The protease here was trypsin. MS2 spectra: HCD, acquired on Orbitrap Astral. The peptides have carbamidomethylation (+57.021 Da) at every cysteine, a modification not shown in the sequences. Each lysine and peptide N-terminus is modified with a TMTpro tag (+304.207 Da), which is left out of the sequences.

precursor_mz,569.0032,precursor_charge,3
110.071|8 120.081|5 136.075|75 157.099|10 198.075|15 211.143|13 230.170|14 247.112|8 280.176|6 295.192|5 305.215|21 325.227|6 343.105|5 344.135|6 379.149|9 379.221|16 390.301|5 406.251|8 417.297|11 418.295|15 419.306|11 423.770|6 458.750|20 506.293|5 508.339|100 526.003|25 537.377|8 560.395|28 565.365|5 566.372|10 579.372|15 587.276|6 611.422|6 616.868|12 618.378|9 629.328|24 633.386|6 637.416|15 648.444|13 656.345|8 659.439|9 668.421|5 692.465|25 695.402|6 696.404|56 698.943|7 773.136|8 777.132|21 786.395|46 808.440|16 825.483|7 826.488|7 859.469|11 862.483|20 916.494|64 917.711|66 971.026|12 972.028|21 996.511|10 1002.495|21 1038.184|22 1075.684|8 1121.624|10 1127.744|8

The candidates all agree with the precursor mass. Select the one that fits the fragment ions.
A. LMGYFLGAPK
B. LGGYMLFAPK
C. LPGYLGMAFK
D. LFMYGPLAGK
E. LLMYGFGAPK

Candidate D.

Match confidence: high
Interpreted peaks: 120.081: F immonium; 136.075: Y immonium; 305.215: cleaved tag; 390.301: a1; 418.295: b1; 423.770: y6^2; 508.339: y2; 537.377: a2; 565.365: b2; 579.372: y3; 692.465: y4; 696.404: b3; 859.469: b4; 916.494: b5